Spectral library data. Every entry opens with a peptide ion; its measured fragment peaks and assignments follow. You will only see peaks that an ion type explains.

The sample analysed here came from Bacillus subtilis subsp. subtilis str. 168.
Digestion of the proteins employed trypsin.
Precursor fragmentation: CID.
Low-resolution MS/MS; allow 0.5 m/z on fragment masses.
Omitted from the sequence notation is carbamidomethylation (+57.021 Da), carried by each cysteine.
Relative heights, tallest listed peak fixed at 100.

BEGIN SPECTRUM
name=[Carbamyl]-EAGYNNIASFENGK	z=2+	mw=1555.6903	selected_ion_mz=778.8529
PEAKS
{447.4, 9} [y4+]
{594.3, 13} [y5+]
{657.6, 7} [y12++]
{681.3, 28} [y6+]
{692.9, 100} [y13++]
{734.5, 8} [y7-H2O+]
{752.4, 59} [y7+]
{770.1, 30} [precursor-H2O++]
{787.4, 5} [b7-H2O+]
{805.5, 37} [b7+]
{865.6, 8} [y8+]
{876.5, 18} [b8+]
{979.6, 16} [y9+]
{980.7, 5} [y9+ isotope]
{1092.4, 8} [b10-H2O+]
{1093.6, 14} [y10+]
END SPECTRUM
Estimated probability: 0.85

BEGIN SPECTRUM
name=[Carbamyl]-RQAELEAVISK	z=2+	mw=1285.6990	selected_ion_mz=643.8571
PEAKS
{234.2, 30} [y2+]
{347.2, 35} [y3+]
{385.7, 13} [b6++]
{421.3, 34} [b7++]
{517.4, 40} [y5+]
{518.5, 8} [y5+ isotope]
{528.3, 28} [b4+]
{624.4, 12} [b5-NH3+]
{753.4, 14} [b6-NH3+]
{759.5, 15} [y7+]
{770.4, 43} [b6+]
{771.5, 17} [b6+ isotope]
{824.5, 17} [b7-NH3+]
{841.4, 51} [b7+]
{842.5, 19} [b7+ isotope]
{923.4, 47} [b8-NH3+]
{924.5, 14} [b8-NH3+ isotope]
{940.5, 100} [b8+]
{1036.5, 37} [b9-NH3+]
{1037.6, 27} [b9-NH3+ isotope]
{1053.6, 64} [b9+]
{1054.6, 35} [b9+ isotope]
{1140.6, 24} [b10+]
{1141.7, 15} [b10+ isotope]
END SPECTRUM
Estimated probability: 0.85